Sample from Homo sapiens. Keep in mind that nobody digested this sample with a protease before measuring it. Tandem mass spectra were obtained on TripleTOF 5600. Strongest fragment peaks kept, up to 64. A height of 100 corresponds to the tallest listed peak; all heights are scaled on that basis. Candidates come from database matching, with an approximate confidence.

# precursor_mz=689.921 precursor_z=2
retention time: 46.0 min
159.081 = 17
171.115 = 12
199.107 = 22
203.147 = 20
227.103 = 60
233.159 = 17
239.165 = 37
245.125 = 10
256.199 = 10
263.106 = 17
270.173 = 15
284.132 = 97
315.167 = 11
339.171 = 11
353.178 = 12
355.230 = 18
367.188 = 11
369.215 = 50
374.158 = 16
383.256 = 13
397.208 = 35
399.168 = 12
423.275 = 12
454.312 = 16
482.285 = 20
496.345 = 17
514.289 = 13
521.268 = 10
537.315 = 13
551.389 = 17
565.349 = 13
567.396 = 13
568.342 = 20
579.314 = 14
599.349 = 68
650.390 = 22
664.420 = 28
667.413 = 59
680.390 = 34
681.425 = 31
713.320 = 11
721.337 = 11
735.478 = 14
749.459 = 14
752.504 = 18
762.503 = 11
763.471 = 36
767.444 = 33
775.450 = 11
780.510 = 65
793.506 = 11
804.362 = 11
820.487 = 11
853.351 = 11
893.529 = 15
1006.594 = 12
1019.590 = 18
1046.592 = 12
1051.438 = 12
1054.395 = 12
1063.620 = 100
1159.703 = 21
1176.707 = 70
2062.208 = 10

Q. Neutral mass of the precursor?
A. 1377.827 Da, where the mass equals 2 times (m/z − 1.00728).

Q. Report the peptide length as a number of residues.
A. Its length is 14 residues.

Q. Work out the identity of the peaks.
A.
171.115 b(2)
256.199 a(3)
397.208 internal PEGL
496.345 b(5)
567.396 b(6)
599.349 y(6)
664.420 b(7)-NH3
680.390 y(7)-H2O
681.425 b(7)
752.504 a(8)
762.503 b(8)-H2O
763.471 b(8)-NH3
780.510 b(8)
1006.594 b(10)
1046.592 b(11)-NH3
1063.620 b(11)
1159.703 b(12)-NH3
1176.707 b(12)

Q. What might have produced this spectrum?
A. IGIIVANVPEGLLA
Posterior probability: 99%

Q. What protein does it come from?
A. Sodium/potassium-transporting ATPase subunit alpha-1 (ATP1A1, P05023), residues 325 to 338; it is shared, with other genes numbering 4.

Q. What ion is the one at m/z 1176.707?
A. The identity of the m/z 1176.707 peak is b(12): the first 12 residues (IGIIVANVPEGL), charge 1+.

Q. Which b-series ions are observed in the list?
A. b2, b5, b6, b7, b8, b10, b11 and b12.

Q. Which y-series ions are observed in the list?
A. y6.